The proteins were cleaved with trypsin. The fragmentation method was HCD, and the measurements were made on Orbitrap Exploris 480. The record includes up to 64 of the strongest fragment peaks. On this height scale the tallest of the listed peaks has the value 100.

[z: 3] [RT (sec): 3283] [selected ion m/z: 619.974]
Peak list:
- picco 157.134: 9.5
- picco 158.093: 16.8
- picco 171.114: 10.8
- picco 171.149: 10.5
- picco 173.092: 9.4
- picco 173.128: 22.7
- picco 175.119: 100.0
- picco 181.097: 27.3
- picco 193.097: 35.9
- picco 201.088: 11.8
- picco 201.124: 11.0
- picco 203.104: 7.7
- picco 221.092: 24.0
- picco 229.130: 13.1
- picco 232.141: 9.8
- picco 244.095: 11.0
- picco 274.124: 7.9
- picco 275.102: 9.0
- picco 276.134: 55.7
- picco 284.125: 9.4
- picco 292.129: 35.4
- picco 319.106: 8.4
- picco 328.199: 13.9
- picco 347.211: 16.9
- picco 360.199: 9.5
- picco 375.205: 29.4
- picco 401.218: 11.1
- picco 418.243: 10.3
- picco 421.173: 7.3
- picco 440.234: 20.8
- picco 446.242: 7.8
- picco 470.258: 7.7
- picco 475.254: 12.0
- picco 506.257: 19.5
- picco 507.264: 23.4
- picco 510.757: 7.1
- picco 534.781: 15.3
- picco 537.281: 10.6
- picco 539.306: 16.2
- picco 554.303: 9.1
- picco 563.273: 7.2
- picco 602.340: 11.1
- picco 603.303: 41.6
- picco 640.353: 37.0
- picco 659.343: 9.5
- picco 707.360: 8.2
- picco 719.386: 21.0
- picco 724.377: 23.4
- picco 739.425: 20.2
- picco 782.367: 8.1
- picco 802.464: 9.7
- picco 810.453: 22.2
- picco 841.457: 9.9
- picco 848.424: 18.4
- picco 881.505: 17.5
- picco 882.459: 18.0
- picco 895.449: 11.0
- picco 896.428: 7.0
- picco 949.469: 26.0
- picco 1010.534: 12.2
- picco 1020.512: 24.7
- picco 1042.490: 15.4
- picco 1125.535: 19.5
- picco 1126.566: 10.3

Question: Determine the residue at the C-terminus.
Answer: Arginine, R.

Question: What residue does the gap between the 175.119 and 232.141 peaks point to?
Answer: The peaks are 57.022 apart, matching glycine (G) with residue mass 57.021.

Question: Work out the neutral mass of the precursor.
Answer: It comes to 1856.900 Da, via (m/z − 1.00728) × 3.

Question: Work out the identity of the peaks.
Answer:
| m/z | ion |
|---|---|
| 175.119 | y1+ |
| 232.141 | y2+ |
| 440.234 | y4+ |
| 539.306 | y5+ |
| 640.353 | y6+ |
| 739.425 | y7+ |
| 810.453 | y8+ |
| 881.505 | y9+ |
| 1010.534 | y10+ |
| 719.386 | y14++ |
| 292.129 | b2+ |
| 421.173 | b3+ |
| 158.093 | y1-NH3+ |
| 274.124 | b2-H2O+ |
| 275.102 | b2-NH3+ |

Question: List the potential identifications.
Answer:
1) YQEALQDEAAVTVAHGR (near certain, 99%)

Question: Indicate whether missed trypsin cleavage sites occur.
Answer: No missed sites.

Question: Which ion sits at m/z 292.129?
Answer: The ion at m/z 292.129 is b2+, corresponding to the first 2 residues (YQ), charge 1+.

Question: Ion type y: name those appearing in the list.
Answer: y1, y2, y4, y5, y6, y7, y8, y9, y10 and y14.